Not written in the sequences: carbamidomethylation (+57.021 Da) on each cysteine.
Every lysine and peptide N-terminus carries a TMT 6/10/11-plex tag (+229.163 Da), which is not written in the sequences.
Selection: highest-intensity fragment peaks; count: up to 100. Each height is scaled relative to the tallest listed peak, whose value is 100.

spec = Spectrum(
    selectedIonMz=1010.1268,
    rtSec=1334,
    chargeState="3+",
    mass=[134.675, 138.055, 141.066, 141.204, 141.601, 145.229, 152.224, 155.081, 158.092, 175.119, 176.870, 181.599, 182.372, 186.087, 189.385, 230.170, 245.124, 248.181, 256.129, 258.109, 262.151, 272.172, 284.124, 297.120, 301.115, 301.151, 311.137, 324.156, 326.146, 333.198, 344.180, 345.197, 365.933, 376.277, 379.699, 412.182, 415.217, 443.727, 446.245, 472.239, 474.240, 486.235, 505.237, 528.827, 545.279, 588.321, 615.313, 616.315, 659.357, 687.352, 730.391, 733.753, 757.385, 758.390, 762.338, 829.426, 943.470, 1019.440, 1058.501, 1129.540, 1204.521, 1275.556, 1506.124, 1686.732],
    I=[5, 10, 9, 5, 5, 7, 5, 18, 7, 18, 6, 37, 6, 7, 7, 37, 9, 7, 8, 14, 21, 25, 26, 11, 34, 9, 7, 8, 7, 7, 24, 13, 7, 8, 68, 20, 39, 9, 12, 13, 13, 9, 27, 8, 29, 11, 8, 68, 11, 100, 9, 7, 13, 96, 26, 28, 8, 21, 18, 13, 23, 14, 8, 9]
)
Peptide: DEAAAAAGGDAAAAPGEQAGGAGAEGAEGGESR 99%
PTMs: only the fixed ones; Chemical formula: C117[13C]4H191N38[15N]O52; Calculated mass: 3027.3605 Da; Error: -0.6 ppm; Source protein: Myristoylated alanine-rich C-kinase substrate (Marcks, P30009); Position in protein: 187-219; Species: Rattus norvegicus
Matched peaks:
mz,ion
155.08,internal PG
158.09,y1-NH3
175.12,y1
186.09,internal AGG
230.17,tag ion
245.12,y2-NH3
258.11,internal EQ
262.15,y2
284.12,internal PGE
301.12,internal AGGD
345.20,b1
412.18,internal PGEQ
446.25,a2
474.24,b2
505.24,y5
545.28,b3
588.32,a4
616.32,b4
659.36,a5
687.35,b5
730.39,a6
758.39,b6
762.34,y8
829.43,b7
943.47,b9
1019.44,y11
1058.50,b10
1129.54,b11
1204.52,y14
1275.56,y15
1686.73,y19

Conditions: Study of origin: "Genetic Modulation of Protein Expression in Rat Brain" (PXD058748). Organism of origin: Rattus norvegicus. The enzyme used for digestion was trypsin. Peptides were fragmented with HCD and the spectra were recorded on Orbitrap Fusion.